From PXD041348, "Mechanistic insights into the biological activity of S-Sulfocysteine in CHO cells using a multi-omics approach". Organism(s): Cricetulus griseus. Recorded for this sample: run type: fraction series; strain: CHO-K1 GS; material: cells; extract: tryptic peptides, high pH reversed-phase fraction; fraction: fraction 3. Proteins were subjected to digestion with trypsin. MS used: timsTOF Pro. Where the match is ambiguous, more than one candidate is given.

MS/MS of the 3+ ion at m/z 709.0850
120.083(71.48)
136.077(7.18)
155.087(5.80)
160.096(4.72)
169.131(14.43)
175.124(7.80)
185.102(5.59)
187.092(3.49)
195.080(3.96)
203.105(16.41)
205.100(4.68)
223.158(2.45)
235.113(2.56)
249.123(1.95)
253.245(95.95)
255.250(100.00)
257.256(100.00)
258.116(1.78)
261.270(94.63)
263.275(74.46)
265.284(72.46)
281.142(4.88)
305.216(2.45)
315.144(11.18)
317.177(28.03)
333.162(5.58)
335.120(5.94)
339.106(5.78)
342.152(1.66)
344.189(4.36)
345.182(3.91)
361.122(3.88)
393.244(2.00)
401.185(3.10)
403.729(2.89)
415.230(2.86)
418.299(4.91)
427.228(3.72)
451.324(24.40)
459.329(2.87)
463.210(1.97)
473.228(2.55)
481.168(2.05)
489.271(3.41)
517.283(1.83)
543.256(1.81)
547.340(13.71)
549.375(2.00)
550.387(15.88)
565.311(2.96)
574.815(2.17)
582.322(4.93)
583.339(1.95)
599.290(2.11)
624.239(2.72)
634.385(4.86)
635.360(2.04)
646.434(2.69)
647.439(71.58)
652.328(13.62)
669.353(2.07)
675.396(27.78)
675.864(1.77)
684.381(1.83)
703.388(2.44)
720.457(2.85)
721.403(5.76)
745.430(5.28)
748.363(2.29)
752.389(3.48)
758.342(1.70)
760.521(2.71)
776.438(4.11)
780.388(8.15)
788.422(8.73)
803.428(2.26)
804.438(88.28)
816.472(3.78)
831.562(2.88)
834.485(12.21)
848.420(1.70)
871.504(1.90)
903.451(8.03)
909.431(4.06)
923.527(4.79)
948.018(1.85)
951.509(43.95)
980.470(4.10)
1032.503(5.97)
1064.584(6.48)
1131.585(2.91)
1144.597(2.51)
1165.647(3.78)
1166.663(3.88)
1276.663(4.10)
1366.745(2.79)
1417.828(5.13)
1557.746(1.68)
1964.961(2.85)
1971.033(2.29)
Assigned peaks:
  451.324 y1
  550.387 y2
  647.439 y3
  760.521 y4
  831.562 y5
  418.299 b1
  547.340 b2
  675.396 b3
  804.438 b4
  951.509 b5
  1064.584 b6
  1165.647 b7
  1276.663 b8-H2O
  120.083 F immonium
  305.216 cleaved tag
Suggested sequence: (+304.21)-IEQEFLTEALPVK(+304.21)
How sure: 99%
PTMs: a TMTpro tag on the N-terminus and a TMTpro tag on K13 | Molecular formula: C86[13C]14H163N17[15N]4O28 | Bond coverage: 12 of 12 | Protein match: Ribonucleoside-diphosphate reductase subunit M2 (Rrm2, G3I2K8) | Protein positions: 300-312 | Species: Cricetulus griseus | Precursor neutral mass: 2124.233 Da | Order not fixed by the main ion series: none
Looks chimeric with: (+304.21)-MTDQEAIQDLWQWR [z=3] - b3 652.328, b4 780.388, y5 788.422, y6 903.451, b5 909.431, b6 980.470